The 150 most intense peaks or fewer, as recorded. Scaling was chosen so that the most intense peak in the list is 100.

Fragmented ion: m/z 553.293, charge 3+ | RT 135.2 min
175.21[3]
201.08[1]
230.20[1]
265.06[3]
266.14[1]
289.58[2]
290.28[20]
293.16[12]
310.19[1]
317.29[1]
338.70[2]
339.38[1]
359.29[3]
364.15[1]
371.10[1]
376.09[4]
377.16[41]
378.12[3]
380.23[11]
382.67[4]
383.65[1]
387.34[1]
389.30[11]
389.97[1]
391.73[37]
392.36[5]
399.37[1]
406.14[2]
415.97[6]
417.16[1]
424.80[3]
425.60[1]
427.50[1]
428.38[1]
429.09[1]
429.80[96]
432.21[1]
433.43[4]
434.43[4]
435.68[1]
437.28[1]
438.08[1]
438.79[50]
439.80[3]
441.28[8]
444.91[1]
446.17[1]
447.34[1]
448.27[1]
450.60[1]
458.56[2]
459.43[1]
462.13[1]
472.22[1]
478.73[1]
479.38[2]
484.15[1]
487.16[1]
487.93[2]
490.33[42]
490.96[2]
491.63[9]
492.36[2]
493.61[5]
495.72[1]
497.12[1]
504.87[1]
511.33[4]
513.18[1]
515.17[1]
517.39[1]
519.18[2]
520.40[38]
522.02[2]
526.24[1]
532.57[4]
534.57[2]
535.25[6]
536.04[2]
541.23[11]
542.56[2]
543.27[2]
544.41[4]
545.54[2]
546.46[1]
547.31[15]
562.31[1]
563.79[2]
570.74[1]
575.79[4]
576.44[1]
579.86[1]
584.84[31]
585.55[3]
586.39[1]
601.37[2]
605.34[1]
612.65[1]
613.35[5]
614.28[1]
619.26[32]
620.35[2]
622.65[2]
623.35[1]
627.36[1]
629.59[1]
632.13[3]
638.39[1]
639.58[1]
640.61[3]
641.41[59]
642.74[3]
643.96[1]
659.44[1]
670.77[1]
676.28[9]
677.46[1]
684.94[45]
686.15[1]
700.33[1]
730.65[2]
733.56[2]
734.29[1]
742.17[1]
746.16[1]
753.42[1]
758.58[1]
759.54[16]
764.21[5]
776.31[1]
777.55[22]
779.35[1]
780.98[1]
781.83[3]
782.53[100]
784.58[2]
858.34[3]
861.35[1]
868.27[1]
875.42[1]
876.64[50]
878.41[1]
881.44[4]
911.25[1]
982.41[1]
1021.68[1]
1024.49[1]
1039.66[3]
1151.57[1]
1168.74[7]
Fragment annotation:
  175.21 y1
  290.28 y2
  377.16 y3
  490.33 y4
  619.26 y5
  782.53 y6
  391.73 y6(2+)
  881.44 y7
  441.28 y7(2+)
  491.63 y8(2+)
  777.55 b5
  389.30 b5(2+)
  876.64 b6
  438.79 b6(2+)
  1039.66 b7
  520.40 b7(2+)
  1168.74 b8
  584.84 b8(2+)
  641.41 b9(2+)
  684.94 b10(2+)
  359.29 y3-18
  601.37 y5-18
  759.54 b5-18
  429.80 b6-18(2+)
  511.33 b7-18(2+)
  547.31 b3 or y9-18(2+)
  676.28 b4 or b10-18(2+)
  378.12 y3 isotope
  620.35 y5 isotope
Best candidate: (tmt)-GFLETVYELSDR
Match confidence: almost certain
PTMs: a TMT 6/10/11-plex tag on the N-terminus; Calculated mass: 1656.8562 Da; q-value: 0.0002; Residues the ladder does not order: G1-E4

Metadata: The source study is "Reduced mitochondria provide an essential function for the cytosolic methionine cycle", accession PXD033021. Source organism: Paratrimastix pyriformis. Experimental condition: material: cells; tmt channels: differential centrifugation subcellular fractions (LOPIT). Digestion of the proteins employed trypsin. Mass spectrometer: Orbitrap Fusion. Fragmentation method: CID. Fragment masses are of low resolution, good to about 0.5 m/z.